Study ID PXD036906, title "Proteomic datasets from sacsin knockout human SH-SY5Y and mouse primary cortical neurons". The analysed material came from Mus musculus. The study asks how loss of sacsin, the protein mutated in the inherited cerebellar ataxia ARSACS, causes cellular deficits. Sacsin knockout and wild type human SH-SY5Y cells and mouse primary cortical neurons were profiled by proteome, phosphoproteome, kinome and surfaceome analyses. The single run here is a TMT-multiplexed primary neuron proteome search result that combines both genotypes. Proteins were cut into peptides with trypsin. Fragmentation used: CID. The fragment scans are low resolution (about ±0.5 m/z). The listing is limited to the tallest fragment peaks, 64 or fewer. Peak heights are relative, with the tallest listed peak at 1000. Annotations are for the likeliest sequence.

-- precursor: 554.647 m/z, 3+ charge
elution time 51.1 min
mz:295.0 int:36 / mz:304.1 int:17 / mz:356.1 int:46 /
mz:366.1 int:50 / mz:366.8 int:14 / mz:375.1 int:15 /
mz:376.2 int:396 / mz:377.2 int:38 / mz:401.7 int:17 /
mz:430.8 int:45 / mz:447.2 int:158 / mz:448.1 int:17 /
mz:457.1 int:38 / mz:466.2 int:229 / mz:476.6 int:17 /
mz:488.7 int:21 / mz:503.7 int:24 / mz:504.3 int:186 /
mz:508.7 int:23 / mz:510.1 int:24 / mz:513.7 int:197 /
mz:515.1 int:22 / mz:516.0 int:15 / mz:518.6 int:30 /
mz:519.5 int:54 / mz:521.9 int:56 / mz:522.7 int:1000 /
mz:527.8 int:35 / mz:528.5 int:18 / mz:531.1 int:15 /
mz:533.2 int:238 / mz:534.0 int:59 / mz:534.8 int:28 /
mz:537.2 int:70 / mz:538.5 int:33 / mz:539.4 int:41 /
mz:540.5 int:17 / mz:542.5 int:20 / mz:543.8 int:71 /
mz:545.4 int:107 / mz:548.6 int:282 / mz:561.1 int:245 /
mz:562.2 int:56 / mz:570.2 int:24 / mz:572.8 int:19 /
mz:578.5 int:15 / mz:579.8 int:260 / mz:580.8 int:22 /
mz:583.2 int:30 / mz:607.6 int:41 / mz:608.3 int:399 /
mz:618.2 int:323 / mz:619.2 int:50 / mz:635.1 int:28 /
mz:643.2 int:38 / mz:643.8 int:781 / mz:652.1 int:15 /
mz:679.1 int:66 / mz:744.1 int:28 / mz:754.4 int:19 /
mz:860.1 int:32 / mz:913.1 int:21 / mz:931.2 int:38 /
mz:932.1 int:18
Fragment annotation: 376.2 y1 +K[TMT6plex] | 447.2 y2 +A | 504.3 y3 +G | 561.1 y4 +G | 618.2 y5 +G | 366.1 y6^2 +I | 635.1 b3 +[TMT6plex]-EFE | 522.7 b7^2 | 579.8 b9^2 +GG | 608.3 b10^2 +G | 643.8 b11^2 +A | 513.7 b7-H2O^2 | 466.2 b6^2 or y8^2 | 548.6 precursor-H2O^3 | 377.2 y1 13C | 448.1 y2 13C | 562.2 y4 13C | 619.2 y5 13C
Best match: [TMT6plex]-EFEPQAIGGGAK[TMT6plex]
Certainty: 0.99
Modified residues: a TMT 6/10/11-plex tag on the N-terminus and a TMT 6/10/11-plex tag on K12 | Elemental formula: C69[13C]8H122N16[15N]2O22 | Share of listed intensity explained: 74% | Bonds covered: 7 of 11 | Protein match: Sec1 family domain-containing protein 2 (Scfd2, Q8BTY8) | Location: 58-69